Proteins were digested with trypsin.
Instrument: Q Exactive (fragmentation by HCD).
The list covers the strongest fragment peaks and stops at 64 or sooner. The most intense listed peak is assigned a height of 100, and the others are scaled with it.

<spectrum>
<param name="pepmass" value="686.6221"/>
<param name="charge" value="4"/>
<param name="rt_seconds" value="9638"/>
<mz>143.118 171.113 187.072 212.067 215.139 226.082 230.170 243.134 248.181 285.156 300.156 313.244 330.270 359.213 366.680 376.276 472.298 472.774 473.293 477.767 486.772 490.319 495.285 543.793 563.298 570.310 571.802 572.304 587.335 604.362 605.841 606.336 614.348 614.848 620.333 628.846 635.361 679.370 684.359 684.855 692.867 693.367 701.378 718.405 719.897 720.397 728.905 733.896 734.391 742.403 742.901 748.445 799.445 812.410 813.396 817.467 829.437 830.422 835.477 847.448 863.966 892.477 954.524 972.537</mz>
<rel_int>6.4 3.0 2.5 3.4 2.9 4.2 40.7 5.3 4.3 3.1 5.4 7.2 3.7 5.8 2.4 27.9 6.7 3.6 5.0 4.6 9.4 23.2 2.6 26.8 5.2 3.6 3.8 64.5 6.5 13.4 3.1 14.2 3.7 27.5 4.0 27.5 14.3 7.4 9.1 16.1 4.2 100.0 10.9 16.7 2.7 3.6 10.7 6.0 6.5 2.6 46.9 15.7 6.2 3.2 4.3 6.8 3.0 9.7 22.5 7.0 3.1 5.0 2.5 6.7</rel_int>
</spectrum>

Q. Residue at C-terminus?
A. Lysine, written K.

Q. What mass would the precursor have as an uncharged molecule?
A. Taking the proton mass 1.00728 off the m/z and then multiplying by 4 gives 2742.459 Da.

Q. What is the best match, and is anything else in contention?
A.
- (tmt)-ELYLSHNGIEVIEGLENNNK(tmt) (prob. 99%)

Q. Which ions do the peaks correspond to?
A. y1 (376.276); y2 (490.319); y3 (604.362); y4 (718.405); y5 (847.448); b1 (359.213); b2 (472.298); b3 (635.361); b4 (748.445); b5 (835.477); b6 (972.537); b6^2+ (486.772); b7^2+ (543.793); b8^2+ (572.304); b9^2+ (628.846); b10^2+ (693.367); b11^2+ (742.901); b12^2+ (799.445); b13^2+ (863.966); b14^2+ (892.477); y2-17 (473.293); y3-17 (587.335); y4-17 (701.378); y5-17 (830.422); b5-18 (817.467); b6-18 (954.524); b6-18^2+ (477.767); b8-18^2+ (563.298); b9-17^2+ (620.333); b10-18^2+ (684.359); b10-17^2+ (684.855); b11-18^2+ (733.896); b11-17^2+ (734.391); int. GI-28 (143.118); int. GI (171.113); int. EG (187.072); int. IE-28 (215.139); int. IE (243.134); int. NGI (285.156); int. GIE (300.156); cleaved tag (230.170)